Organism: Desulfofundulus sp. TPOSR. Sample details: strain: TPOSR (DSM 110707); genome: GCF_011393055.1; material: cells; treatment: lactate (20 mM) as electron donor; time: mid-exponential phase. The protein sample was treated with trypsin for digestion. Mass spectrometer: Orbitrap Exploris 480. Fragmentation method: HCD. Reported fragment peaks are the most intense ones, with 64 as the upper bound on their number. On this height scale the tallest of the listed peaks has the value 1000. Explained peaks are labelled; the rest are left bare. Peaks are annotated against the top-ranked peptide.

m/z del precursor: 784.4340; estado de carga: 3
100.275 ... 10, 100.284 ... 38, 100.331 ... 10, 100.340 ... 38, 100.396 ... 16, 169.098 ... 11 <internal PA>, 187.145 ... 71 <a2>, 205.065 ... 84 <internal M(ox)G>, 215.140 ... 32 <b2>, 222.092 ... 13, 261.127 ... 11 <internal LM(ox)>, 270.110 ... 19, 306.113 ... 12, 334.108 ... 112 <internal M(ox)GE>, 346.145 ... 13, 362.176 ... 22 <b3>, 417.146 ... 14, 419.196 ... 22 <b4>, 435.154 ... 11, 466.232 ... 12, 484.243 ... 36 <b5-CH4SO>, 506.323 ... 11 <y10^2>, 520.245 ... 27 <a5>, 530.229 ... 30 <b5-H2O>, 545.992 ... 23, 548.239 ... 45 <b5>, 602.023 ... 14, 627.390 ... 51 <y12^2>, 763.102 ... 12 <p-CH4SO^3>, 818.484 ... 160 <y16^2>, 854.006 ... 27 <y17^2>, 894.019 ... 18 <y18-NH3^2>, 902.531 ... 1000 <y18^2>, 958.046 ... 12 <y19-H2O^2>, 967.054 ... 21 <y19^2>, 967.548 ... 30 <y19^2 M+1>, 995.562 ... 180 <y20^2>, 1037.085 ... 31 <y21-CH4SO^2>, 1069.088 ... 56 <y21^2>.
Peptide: TLM(ox)GEPAPAVDLEALVRALGVGR
Match probability: 90%
Formula: C102H175N29O32S; Protein match: Indolepyruvate oxidoreductase subunit IorA (SAMN02745219_02830, A0A1M6KAT7)